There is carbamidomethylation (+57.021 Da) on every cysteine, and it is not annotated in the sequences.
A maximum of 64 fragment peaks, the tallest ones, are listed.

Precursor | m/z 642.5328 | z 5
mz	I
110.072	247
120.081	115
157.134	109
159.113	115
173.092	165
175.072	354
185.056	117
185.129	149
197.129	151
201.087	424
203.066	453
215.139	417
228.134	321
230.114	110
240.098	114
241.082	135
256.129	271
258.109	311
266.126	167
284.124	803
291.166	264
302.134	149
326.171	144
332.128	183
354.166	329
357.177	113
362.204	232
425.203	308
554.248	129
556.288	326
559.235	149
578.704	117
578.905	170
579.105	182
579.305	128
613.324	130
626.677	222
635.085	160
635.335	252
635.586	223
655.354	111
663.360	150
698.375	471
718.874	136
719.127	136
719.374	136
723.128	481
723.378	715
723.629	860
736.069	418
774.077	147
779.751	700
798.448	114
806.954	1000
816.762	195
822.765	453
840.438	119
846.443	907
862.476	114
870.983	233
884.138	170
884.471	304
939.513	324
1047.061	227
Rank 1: DSVQEIAEMLSQHQPIIRVMTFVGHASGK (0.99)
PTMs: none
Elemental formula: C139H226N40O43S2
Calculated monoisotopic mass: 3207.6169 Da
Error: +3.3 ppm
Backbone bonds with an ion: 15 of 28
Protein match: Fanconi anemia group M protein (FANCM, Q8IYD8)
Location: 487-515
Measured neutral mass: 3207.628 Da
Order not fixed by the main ion series: D1-S2, Q4-E5, S11-Q12, P15-F22, G24-H25, S27-K29
Ions assigned: 806.954 -> y15++ | 846.443 -> y23+++ | 284.124 -> b3-H2O+ | 779.751 -> y21+++ | 698.375 -> y19+++ | 203.066 -> b2+ | 822.765 -> y22+++ | 201.087 -> internal AE | 736.069 -> y20+++ | 175.072 -> a2+ | 556.288 -> y6+ | 939.513 -> y17++ | 228.134 -> internal VQ | 258.109 -> internal QE | 884.471 -> y24+++ 13C | 291.166 -> y3+ | 110.072 -> imm(H) | 870.983 -> y16++ | 362.204 -> y4+ | 1047.061 -> y19++ | 626.677 -> y17+++ | 332.128 -> internal AEM | 884.138 -> y24+++ | 266.126 -> internal QH | 173.092 -> y4-NH3++ | 559.235 -> b5+ | 302.134 -> b3+ | 185.129 -> internal IA | 185.056 -> b2-H2O+ | 120.081 -> imm(F) | 240.098 -> internal QE-H2O | 798.448 -> y15-NH3++ | 862.476 -> y16-NH3++ | 357.177 -> internal VQE | 655.354 -> y7+ | 230.114 -> internal QE-CO | 157.134 -> internal IA-CO

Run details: The sample was prepared from Homo sapiens. Proteins were proteolysed with trypsin. Tandem mass spectra were obtained by HCD.